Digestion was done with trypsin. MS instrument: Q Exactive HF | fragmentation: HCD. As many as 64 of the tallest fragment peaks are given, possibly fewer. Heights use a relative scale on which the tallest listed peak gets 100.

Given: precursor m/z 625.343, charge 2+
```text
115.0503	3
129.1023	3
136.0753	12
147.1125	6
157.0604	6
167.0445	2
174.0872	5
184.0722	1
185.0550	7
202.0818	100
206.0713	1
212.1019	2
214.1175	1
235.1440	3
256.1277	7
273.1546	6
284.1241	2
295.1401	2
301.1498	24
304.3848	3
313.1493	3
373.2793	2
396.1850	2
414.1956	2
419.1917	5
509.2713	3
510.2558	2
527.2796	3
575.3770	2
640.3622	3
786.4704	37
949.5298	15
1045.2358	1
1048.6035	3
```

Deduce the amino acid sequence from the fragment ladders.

Precursor m/z 625.343, charge 2+, neutral mass 1248.671 Da.

The y series is read from the C-terminus and starts from water plus a proton (19.018):
y1 147.1125: +128.0947 = K
y3 373.2793: +226.1668 = possibly L/I + L/I
y5 575.3770: +202.0977 = possibly T + T
y7 786.4704: +211.0934 = perhaps N + P (order unknown)
y8 949.5298: +163.0594 = Y
y9 1048.6035: +99.0737 = V
End of the y ladder to MH+: 201.08 = perhaps N + S (order unknown)

We read the b series from the N-terminus, starting from a proton (1.007):
b2 202.0818: +201.0745 = perhaps N + S (order unknown)
b3 301.1498: +99.0680 = V

Result: {201.0745}VY{211.0934}{202.0977}{226.1668}K, incomplete where a mass is shown.

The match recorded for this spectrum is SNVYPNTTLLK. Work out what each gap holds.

201.0745: SN, 201.075 by calculation
211.0934: PN, 211.096 by calculation
202.0977: TT, 202.095 by calculation
226.1668: LL, 226.168 by calculation
Total: 1248.671 Da calculated, 1248.671 Da from the precursor.

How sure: confident, 99%
Peak annotations:
147.1125 → y1
373.2793 → y3
575.3770 → y5
786.4704 → y7
949.5298 → y8
1048.6035 → y9
202.0818 → b2
301.1498 → b3
129.1023 → y1-H2O
184.0722 → b2-H2O
185.0550 → b2-NH3
284.1241 → b3-NH3
174.0872 → a2
273.1546 → a3
212.1019 → internal PN
214.1175 → internal NV
295.1401 → internal PNT-H2O
313.1493 → internal PNT
414.1956 → internal PNTT
527.2796 → internal PNTTL
640.3622 → internal PNTTLL
136.0753 → immonium Y